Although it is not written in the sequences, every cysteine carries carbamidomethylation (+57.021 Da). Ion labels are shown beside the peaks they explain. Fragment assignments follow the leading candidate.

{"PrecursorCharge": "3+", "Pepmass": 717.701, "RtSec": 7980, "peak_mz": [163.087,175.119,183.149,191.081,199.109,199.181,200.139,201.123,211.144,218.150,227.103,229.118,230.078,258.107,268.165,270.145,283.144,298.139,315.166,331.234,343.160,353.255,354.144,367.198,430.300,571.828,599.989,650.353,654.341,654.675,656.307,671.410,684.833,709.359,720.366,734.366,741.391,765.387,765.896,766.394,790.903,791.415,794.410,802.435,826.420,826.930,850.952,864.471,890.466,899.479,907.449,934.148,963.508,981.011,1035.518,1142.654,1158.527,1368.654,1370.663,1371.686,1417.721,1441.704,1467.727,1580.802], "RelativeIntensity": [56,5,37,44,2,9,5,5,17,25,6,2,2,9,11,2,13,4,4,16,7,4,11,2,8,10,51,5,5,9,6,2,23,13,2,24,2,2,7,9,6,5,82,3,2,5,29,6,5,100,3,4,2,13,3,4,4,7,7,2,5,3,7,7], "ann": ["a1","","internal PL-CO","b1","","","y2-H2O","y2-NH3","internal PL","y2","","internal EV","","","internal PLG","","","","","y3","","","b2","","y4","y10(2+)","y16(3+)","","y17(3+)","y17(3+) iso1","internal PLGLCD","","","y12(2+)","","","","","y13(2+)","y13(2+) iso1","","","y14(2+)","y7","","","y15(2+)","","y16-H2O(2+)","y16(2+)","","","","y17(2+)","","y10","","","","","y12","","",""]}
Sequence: [+43.0058]-FYPLGLCDAIRNEEVLAK - 0.90
Chemical formula: C96H151N25O29S
Theoretical neutral mass: 2150.0830 Da
Bond coverage: 11 of 17
Neutral mass: 2150.081 Da

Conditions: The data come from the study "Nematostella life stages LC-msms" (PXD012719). Origin (species): Nematostella vectensis. Enzyme: trypsin. Instrument: Q Exactive, HCD.